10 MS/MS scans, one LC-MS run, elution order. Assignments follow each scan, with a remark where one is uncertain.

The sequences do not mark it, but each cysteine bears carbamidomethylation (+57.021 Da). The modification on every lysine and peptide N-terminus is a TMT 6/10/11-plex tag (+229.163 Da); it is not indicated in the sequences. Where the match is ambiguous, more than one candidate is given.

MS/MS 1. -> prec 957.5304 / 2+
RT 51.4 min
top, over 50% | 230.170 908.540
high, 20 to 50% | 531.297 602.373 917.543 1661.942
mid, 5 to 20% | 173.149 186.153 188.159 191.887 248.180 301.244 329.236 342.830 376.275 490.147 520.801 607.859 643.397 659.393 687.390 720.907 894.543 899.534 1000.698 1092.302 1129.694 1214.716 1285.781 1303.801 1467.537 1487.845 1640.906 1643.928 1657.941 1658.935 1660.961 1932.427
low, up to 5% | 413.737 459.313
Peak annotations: 376.275 -> y1, 602.373 -> y3, 329.236 -> b1, 531.297 -> b3, 687.390 -> b5, 1129.694 -> y6-H3PO4, 1285.781 -> y8-H3PO4, 643.397 -> y8-H3PO4++, 1487.845 -> y10-H3PO4, 1214.716 -> b8-H3PO4, 607.859 -> b8-H3PO4++, 720.907 -> b10-H3PO4++, 301.244 -> a1, 659.393 -> a5, 908.540 -> p-H3PO4++, 459.313 -> TK internal, 230.170 -> intact tag
Peptide call: VSDGVTKS[+79.9663]PEK (prob. 85%) or VSDGVT[+79.9663]KSPEK (prob. 10%)
Positional isomers that this scan does not fully resolve.
Share of listed intensity explained: 66% | Cleavages seen: 5 of 10 | Source protein: Microtubule-associated protein 2 (MAP2, P11137)

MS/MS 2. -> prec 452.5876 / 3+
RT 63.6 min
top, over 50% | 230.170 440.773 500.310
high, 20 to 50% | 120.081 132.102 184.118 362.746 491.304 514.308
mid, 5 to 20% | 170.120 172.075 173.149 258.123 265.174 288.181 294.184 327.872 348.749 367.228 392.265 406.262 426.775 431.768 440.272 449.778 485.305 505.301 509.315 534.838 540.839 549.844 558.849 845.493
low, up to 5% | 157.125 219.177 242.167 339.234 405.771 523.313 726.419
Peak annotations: 132.102 -> y1, 367.228 -> b1, 184.118 -> b1++, 362.746 -> b2++, 406.262 -> b3++, 440.773 -> b4-H3PO4++, 514.308 -> b5-H3PO4++, 339.234 -> a1, 120.081 -> Imm-F, 230.170 -> intact tag
Peptide call: HKSS[+79.9663]FVI (prob. 95%)
Share of listed intensity explained: 49% | Cleavages seen: 4 of 6 | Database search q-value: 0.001 | Source protein: Junctional adhesion molecule C (JAM3, Q9BX67)

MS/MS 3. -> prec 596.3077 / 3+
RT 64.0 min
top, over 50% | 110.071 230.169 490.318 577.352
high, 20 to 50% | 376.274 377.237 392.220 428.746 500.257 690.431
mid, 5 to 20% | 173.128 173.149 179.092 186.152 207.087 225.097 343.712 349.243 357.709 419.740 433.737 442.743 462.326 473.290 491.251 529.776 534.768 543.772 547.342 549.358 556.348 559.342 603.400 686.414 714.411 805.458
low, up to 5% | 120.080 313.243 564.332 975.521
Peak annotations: 376.274 -> y1, 603.400 -> y3, 690.431 -> y4, 805.458 -> y5, 377.237 -> b1, 490.318 -> b2, 577.352 -> b3, 714.411 -> b4, 357.709 -> b4++, 473.290 -> y2-NH3, 975.521 -> y7-H3PO4, 559.342 -> b3-H2O, 392.220 -> b5-H3PO4++, 442.743 -> b6-H3PO4++, 500.257 -> b7-H3PO4++, 543.772 -> b8-H3PO4++, 349.243 -> a1, 462.326 -> a2, 549.358 -> a3, 686.414 -> a4, 207.087 -> SH-H2O internal, 225.097 -> SH internal, 110.071 -> Imm-H, 120.080 -> Imm-F, 230.169 -> intact tag
Peptide call: FLSHS[+79.9663]TDSLNK (prob. 90%) or FLSHST[+79.9663]DSLNK (prob. 5%)
Positional isomers that this scan does not fully resolve.
Share of listed intensity explained: 82% | Cleavages seen: 8 of 10 | Source protein: A-kinase anchor protein 13 (AKAP13, Q12802)

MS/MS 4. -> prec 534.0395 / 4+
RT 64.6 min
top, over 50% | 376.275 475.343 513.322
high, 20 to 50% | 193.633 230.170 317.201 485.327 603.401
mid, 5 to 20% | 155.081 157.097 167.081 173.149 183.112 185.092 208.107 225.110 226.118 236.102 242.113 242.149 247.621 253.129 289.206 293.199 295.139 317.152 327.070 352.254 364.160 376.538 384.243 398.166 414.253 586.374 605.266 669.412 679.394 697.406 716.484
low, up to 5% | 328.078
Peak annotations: 376.275 -> y1, 475.343 -> y2, 603.401 -> y3, 716.484 -> y4, 317.201 -> b1, 414.253 -> b2, 513.322 -> b3, 697.406 -> b5, 586.374 -> y3-NH3, 679.394 -> b5-H2O, 289.206 -> a1, 485.327 -> a3, 669.412 -> a5, 155.081 -> PG internal, 157.097 -> PS-CO internal, 167.081 -> PS-H2O internal, 185.092 -> PS internal, 226.118 -> PQ internal, 242.113 -> SPG internal, 242.149 -> QL internal, 230.170 -> intact tag
Peptide call: SPVPSPGSSS[+79.9663]PQLQVK (prob. 60%) or SPVPSPGS[+79.9663]SSPQLQVK (prob. 20%) or SPVPSPGSS[+79.9663]SPQLQVK (prob. 15%)
Positional isomers that this scan does not fully resolve.
Source protein: MICAL-like protein 1 (MICALL1, Q8N3F8)

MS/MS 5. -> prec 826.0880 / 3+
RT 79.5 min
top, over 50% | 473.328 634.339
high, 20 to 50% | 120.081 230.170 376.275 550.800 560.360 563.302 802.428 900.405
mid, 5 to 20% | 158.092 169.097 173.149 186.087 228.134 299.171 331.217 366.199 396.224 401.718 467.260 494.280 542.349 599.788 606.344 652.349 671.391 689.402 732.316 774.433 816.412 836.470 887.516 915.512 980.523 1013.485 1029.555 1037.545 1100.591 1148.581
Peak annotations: 376.275 -> y1, 473.328 -> y2, 560.360 -> y3, 689.402 -> y4, 836.470 -> y5, 980.523 -> y7, 1037.545 -> y8, 331.217 -> b1, 494.280 -> b2, 732.316 -> b4, 900.405 -> b6, 1013.485 -> b7, 542.349 -> y3-H2O, 671.391 -> y4-H2O, 1148.581 -> y9-NH3, 563.302 -> b3-H3PO4, 634.339 -> b4-H3PO4, 802.428 -> b6-H3PO4, 915.512 -> b7-H3PO4, 1029.555 -> b8-H3PO4, 1100.591 -> b9-H3PO4, 158.092 -> NA-CO internal, 169.097 -> AP internal, 186.087 -> NA internal, 228.134 -> IN internal, 299.171 -> AIN internal, 396.224 -> PAIN internal, 467.260 -> PAINA internal, 120.081 -> Imm-F, 230.170 -> intact tag
Peptide call: TYS[+79.9663]APAINAIQGGSFESPK (prob. 99%)
Share of listed intensity explained: 86% | Cleavages seen: 12 of 18 | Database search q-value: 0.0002 | Source protein: Oxysterol-binding protein-related protein 3 (OSBPL3, Q9H4L5)

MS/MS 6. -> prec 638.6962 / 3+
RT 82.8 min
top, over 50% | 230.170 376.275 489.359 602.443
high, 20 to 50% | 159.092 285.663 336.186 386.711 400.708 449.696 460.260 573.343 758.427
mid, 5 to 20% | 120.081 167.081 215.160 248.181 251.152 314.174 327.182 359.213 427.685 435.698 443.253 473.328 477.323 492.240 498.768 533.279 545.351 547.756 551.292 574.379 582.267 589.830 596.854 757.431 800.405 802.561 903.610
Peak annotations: 376.275 -> y1, 489.359 -> y2, 602.443 -> y3, 802.561 -> y5, 903.610 -> y6, 251.152 -> b2++, 449.696 -> b5++, 285.663 -> b3-H3PO4++, 336.186 -> b4-H3PO4++, 800.405 -> b5-H3PO4, 400.708 -> b5-H3PO4++, 547.756 -> b7-H2O++, 551.292 -> b8-H3PO4++, 230.170 -> intact tag
Peptide call: RDS[+79.9663]TEITSILLK (prob. 85%) or RDST[+79.9663]EITSILLK (prob. 15%)
Positional isomers that this scan does not fully resolve.
Share of listed intensity explained: 54% | Cleavages seen: 7 of 11 | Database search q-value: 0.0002 | Source protein: E3 ubiquitin-protein ligase HACE1 (HACE1, Q8IYU2)

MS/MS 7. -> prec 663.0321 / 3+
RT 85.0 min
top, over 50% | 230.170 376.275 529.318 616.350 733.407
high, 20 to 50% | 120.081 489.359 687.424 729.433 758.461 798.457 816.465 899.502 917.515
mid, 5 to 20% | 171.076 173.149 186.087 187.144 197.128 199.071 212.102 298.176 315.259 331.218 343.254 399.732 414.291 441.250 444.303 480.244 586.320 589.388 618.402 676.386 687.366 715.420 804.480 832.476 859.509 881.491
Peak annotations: 376.275 -> y1, 489.359 -> y2, 618.402 -> y3, 331.218 -> b1, 444.303 -> b2, 616.350 -> b4, 729.433 -> b5, 816.465 -> b6, 917.515 -> b7, 687.424 -> y4-H3PO4, 758.461 -> y5-H3PO4, 859.509 -> y6-H3PO4, 798.457 -> b6-H2O, 899.502 -> b7-H2O, 230.170 -> intact tag
Peptide call: TIGDLSTLTAS[+79.9663]EIK (prob. 98%)
Share of listed intensity explained: 60% | Cleavages seen: 9 of 13 | Source protein: Telomere-associated protein RIF1 (RIF1, Q5UIP0)

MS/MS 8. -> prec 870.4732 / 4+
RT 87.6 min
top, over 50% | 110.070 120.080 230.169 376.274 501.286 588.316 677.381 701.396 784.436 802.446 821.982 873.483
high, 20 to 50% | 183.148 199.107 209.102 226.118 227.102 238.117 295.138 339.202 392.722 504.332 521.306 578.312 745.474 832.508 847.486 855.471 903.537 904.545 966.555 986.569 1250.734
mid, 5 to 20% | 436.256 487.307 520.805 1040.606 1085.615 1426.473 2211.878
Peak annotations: 376.274 -> y1, 504.332 -> y2, 745.474 -> y4, 832.508 -> y5, 903.537 -> y6, 1040.606 -> y7, 520.805 -> y7++, 1250.734 -> y9, 966.555 -> y15++, 501.286 -> b3, 588.316 -> b4, 701.396 -> b5, 802.446 -> b6, 873.483 -> b7, 986.569 -> b8, 487.307 -> y2-NH3, 784.436 -> b6-H2O, 855.471 -> b7-H2O, 199.107 -> TP internal, 209.102 -> HA internal, 226.118 -> PQ internal, 227.102 -> PE internal, 339.202 -> PQL internal, 110.070 -> Imm-H, 230.169 -> intact tag, 521.306 -> y7++ 13C
Peptide call: AAESLTAIPEPAS[+79.9663]PQLLETPIHASQIQK (prob. 90%) or AAESLTAIPEPASPQLLET[+79.9663]PIHASQIQK (prob. 5%)
Positional isomers that this scan does not fully resolve.
Share of listed intensity explained: 70% | Cleavages seen: 14 of 27 | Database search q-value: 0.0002 | Source protein: Mediator of DNA damage checkpoint protein 1 (MDC1, Q14676)

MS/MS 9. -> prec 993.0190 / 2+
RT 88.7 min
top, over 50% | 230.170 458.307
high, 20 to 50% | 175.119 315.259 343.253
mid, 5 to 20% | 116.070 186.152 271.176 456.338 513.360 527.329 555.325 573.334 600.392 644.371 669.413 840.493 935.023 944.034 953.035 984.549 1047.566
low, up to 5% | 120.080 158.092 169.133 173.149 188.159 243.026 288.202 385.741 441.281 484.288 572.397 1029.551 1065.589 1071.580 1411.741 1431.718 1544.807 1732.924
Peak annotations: 175.119 -> y1, 288.202 -> y2, 458.307 -> y4, 573.334 -> y5, 644.371 -> y6, 840.493 -> y8, 984.549 -> y10, 1071.580 -> y11, 343.253 -> b1, 456.338 -> b2, 513.360 -> b3, 600.392 -> b4, 158.092 -> y1-NH3, 271.176 -> y2-NH3, 441.281 -> y4-NH3, 555.325 -> y5-H2O, 1431.718 -> y15-H3PO4, 1544.807 -> y16-H3PO4, 669.413 -> b5-H3PO4, 1047.566 -> b9-H3PO4, 315.259 -> a1, 572.397 -> a4, 944.034 -> p-H3PO4++, 120.080 -> Imm-F, 230.170 -> intact tag
Peptide call: LLGSS[+79.9663]FSSGPVADGIIR (prob. 95%)
Share of listed intensity explained: 83% | Cleavages seen: 12 of 16 | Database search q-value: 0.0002 | Source protein: Protein sprouty homolog 2 (SPRY2, O43597)

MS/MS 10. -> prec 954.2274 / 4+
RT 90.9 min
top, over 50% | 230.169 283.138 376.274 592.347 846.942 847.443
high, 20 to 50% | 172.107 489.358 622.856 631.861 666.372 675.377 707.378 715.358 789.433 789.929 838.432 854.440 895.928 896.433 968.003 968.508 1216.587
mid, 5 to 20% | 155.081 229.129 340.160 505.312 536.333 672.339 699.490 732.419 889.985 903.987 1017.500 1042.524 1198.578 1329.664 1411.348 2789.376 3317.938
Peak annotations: 376.274 -> y1, 505.312 -> y2, 592.347 -> y3, 707.378 -> y4, 854.440 -> y5, 1042.524 -> y7, 1216.587 -> y9, 1329.664 -> y10, 895.928 -> b11++, 1198.578 -> y9-H2O, 631.861 -> b7-H3PO4++, 672.339 -> b7-NH3++, 675.377 -> b8-H3PO4++, 715.358 -> b8-H2O++, 789.433 -> b10-H3PO4++, 846.942 -> b11-H3PO4++, 968.003 -> b13-H3PO4++, 155.081 -> GP internal, 283.138 -> PGQ internal, 340.160 -> GPGQ internal, 230.169 -> intact tag, 789.929 -> b10-H3PO4++ 13C, 847.443 -> b11-H3PO4++ 13C, 896.433 -> b11++ 13C, 968.508 -> b13-H3PO4++ 13C
Peptide call: KISENS[+79.9663]YSLDDLEIGPGQLSSSTFDSEK (prob. 50%) or KIS[+79.9663]ENSYSLDDLEIGPGQLSSSTFDSEK (prob. 30%) or KISENSYS[+79.9663]LDDLEIGPGQLSSSTFDSEK (prob. 5%)
Positional isomers that this scan does not fully resolve.
Source protein: LIM domain and actin-binding protein 1 (LIMA1, Q9UHB6)

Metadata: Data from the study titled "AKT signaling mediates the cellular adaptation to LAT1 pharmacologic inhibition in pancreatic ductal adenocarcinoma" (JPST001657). Species: Homo sapiens. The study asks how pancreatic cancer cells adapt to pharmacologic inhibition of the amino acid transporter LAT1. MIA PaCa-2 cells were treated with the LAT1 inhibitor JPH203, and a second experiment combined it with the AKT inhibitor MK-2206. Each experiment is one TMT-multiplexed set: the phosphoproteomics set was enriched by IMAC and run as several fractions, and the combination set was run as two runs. The proteins had been digested by trypsin. Data acquired on Q Exactive.